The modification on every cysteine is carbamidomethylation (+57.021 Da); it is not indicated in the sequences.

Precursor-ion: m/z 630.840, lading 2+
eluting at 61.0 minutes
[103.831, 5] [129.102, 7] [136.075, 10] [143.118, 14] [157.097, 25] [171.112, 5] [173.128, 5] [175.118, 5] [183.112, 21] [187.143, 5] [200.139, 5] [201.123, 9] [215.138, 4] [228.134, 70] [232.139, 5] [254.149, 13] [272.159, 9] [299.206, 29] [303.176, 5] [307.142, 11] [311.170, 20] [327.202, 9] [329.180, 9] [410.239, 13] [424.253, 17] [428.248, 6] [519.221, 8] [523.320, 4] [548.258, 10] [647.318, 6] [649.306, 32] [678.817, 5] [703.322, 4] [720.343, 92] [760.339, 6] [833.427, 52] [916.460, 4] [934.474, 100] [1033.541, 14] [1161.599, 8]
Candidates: {"VGAVTIATNMAGR": "confident"}
Chemical formula: C52H93N17O17S
From protein: Protein translocase subunit SecA (Mp_5g09750, A0AAF6BGP6)
Location: 583-595
Measured neutral mass: 1259.665 Da
Fragment assignments: a2+ = 129.10 | int(AV-CO) = 143.12 | b2+ = 157.10 | int(AV) = 171.11 | int(VT-CO) = 173.13 | y1+ = 175.12 | int(VT-H2O) = 183.11 | int(TI-CO) = 187.14 | a3+ = 200.14 | int(VT) = 201.12 | int(TI) = 215.14 | b3+ = 228.13 | y2+ = 232.14 | int(AVT-H2O) = 254.15 | int(AVT) = 272.16 | a4+ = 299.21 | y3+ = 303.18 | b4+ = 327.20 | int(GAVT) = 329.18 | b5-H2O+ = 410.24 | b5+ = 428.25 | b6-H2O+ = 523.32 | y5+ = 548.26 | y6+ = 649.31 | y7-NH3+ = 703.32 | y7+ = 720.34 | y8+ = 833.43 | y9-H2O+ = 916.46 | y9+ = 934.47 | y10+ = 1033.54 | y12+ = 1161.60

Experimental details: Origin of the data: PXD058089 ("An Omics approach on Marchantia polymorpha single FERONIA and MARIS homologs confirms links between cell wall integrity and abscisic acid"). The sample was obtained from Marchantia polymorpha. Experimental condition: run type: fraction series; material: thallus with rhizoids; pooled conditions: Tak-1, Tak-2, Mpfer-1, Mpmri-1; extract: strong cation exchange fractionation; fraction: SCX fraction 7. Digestion was done with trypsin. Instrument and fragmentation method: Q Exactive Plus, HCD.